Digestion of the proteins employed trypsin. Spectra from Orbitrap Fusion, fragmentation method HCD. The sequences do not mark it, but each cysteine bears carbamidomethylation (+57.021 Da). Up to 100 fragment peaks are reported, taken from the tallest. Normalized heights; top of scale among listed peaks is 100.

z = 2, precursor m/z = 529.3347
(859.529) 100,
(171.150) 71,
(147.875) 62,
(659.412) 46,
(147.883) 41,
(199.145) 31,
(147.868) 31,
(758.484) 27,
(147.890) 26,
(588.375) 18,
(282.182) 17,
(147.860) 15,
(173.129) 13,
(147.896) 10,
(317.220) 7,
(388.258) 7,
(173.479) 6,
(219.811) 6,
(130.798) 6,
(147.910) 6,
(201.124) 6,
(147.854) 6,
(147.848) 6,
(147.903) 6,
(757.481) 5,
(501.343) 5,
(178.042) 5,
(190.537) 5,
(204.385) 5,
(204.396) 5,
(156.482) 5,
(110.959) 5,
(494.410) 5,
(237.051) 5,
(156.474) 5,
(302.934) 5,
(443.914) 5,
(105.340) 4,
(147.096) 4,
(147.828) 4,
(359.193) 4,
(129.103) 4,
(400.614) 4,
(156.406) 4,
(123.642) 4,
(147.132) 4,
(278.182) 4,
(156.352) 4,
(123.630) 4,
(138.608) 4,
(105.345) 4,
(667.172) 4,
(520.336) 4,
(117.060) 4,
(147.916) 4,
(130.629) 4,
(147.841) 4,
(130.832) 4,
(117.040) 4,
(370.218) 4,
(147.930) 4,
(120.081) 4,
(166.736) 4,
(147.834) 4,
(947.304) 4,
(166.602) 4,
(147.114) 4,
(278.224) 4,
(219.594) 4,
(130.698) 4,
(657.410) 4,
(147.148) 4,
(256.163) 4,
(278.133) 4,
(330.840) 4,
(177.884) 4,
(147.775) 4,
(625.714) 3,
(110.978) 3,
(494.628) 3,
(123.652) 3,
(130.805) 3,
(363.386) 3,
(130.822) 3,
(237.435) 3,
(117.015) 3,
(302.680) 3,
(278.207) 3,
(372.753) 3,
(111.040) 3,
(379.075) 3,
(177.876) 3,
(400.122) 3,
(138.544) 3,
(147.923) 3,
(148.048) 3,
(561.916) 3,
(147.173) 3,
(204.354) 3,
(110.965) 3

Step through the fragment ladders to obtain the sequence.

With m/z 529.3347 and charge 2+, the precursor has a neutral mass of 1056.655 Da.

We read the y series from the C-terminus, starting from water plus a proton (19.018):
y1 147.114: +128.096 = K
y3 317.220: +170.106 = a gap, perhaps A + V, or G + L/I
y4 388.258: +71.038 = A
y5 501.343: +113.085 = L/I
y6 588.375: +87.032 = S
y7 659.412: +71.037 = A
y8 758.484: +99.072 = V
y9 859.529: +101.045 = T
From the final y ion to the full peptide (MH+): 198.13 = a gap consistent with V + V

From these steps alone: <gap 198.13>TVASLA<gap 170.106>K. I and L are not distinguished.

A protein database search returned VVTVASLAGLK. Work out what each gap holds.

198.13: VV, 198.137 by calculation
170.106: GL, 170.106 by calculation
The whole peptide comes to 1056.654 Da, against 1056.655 measured.

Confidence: 0.99
Fragment matches: 147.114 y1+, 317.220 y3+, 388.258 y4+, 501.343 y5+, 588.375 y6+, 659.412 y7+, 758.484 y8+, 859.529 y9+, 199.145 b2+, 129.103 y1-H2O+, 282.182 b3-H2O+, 171.150 a2+, 520.336 prec-H2O++, 359.193 TVAS internal